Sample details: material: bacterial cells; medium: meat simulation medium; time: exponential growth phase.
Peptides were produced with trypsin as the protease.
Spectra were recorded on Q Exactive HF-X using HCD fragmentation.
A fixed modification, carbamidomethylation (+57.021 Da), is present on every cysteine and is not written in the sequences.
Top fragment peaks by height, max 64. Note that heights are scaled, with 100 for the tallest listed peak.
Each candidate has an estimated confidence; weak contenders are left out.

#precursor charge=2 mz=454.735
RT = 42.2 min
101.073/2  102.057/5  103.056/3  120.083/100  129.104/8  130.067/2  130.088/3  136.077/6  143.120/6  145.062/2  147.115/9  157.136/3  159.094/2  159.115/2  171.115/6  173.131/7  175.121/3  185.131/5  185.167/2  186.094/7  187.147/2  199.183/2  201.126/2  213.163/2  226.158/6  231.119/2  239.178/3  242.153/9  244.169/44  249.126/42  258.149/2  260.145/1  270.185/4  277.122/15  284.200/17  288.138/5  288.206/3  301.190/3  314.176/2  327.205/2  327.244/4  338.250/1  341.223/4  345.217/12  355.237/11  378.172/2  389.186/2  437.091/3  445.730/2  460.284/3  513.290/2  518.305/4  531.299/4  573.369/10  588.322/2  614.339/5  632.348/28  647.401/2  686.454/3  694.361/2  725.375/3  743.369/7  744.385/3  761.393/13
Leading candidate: FETWTPK [0.99]
Modified residues: none | Chemical formula: C44H61N9O12 | Calculated mass: 907.4440 Da | Matched intensity: 64% | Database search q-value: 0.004 | Protein match: Foldase protein PrsA (prsA, A0AAW9K2S6) | Location: 133-139 | Species: Carnobacterium maltaromaticum | Precursor neutral mass: 907.455 Da | Peptide ends: one end was not made by the enzyme
Assignments: 102.057 imm E, 120.083 imm F, 129.104 y1-H2O+, 130.088 y1-NH3+, 147.115 y1+, 159.094 imm W, 226.158 y2-H2O+, 244.169 y2+, 249.126 a2+, 277.122 b2+, 288.138 int. TW, 327.205 y3-H2O+, 345.217 y3+, 378.172 b3+, 389.186 int. TWT, 445.730 parent-H2O++, 513.290 y4-H2O+, 531.299 y4+, 614.339 y5-H2O+, 632.348 y5+, 761.393 y6+